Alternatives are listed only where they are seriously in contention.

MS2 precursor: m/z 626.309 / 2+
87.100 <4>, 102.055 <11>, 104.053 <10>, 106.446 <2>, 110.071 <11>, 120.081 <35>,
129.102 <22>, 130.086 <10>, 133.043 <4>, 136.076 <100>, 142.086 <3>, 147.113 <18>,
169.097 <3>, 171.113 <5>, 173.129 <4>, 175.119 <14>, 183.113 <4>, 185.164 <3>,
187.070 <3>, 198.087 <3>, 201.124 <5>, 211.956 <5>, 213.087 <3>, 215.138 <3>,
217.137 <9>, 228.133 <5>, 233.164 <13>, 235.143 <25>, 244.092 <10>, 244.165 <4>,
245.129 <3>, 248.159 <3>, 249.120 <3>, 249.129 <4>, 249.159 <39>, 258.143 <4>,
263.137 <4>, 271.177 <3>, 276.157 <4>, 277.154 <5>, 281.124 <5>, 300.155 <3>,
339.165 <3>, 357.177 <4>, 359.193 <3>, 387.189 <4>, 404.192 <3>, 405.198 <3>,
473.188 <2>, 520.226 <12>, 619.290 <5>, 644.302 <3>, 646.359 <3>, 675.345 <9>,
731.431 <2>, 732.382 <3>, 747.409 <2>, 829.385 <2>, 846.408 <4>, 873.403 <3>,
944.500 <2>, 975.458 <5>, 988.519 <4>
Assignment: LYENIVDEEK
Match probability: 0.75
Lower-ranked matches: LYENLVDEEK - 0.25
The I/L forms fit the peaks equally well.
Fragment annotation (best match): 147.11 y1+ | 276.16 y2+ | 405.20 y3+ | 520.23 y4+ | 619.29 y5+ | 846.41 y7+ | 975.46 y8+ | 277.15 b2+ | 732.38 b6+ | 129.10 y1-H2O+ | 130.09 y1-NH3+ | 258.14 y2-H2O+ | 387.19 y3-H2O+ | 829.39 y7-NH3+ | 249.16 a2+ | 228.13 NI internal | 244.09 EN internal | 339.17 ENI-H2O internal | 357.18 ENI internal | 473.19 VDEE internal | 102.06 imm(E) | 136.08 imm(Y)

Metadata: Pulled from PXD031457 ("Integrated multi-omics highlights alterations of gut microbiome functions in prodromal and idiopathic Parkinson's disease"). Sample conditions: organism: human gut metagenome; material: feces. The digestion used trypsin. MS/MS acquired on Q Exactive HF.